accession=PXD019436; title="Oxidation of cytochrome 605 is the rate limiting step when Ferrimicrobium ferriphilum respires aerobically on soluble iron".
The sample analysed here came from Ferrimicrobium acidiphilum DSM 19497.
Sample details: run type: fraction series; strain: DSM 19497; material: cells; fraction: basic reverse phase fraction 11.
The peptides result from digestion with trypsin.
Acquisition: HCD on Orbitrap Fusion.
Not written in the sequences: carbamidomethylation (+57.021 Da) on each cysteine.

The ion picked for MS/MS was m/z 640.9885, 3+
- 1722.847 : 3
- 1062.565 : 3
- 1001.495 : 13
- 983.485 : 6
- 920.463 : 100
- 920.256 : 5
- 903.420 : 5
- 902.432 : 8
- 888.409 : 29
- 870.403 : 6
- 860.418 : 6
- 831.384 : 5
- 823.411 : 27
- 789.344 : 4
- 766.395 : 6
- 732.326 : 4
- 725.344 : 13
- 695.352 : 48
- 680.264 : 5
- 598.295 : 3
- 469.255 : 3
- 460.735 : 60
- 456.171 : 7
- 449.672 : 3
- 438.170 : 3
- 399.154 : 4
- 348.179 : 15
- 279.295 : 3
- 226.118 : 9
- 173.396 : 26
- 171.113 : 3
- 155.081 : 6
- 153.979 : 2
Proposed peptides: {"VAVGPGEDYLPGAPEFFR": "99%"}
Chemical formula: C90H129N21O26; Calculated monoisotopic mass: 1919.9418 Da; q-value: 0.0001; From protein: cysteine-S-conjugate beta-lyase (patB, A0A0D8FX10); Protein positions: 348-365; Neutral mass: 1919.944 Da
Peak identities:
920.463 y8
460.735 y8 2+
695.352 y5
888.409 b9
823.411 y7
348.179 y5 2+
1001.495 b10
725.344 b8
226.118 internal PGA
902.432 y17-H2O 2+
155.081 internal GP
860.418 a9
983.485 b10-H2O
766.395 y6
870.403 b9-H2O
399.154 internal PGED
171.113 b2
469.255 y3
598.295 y4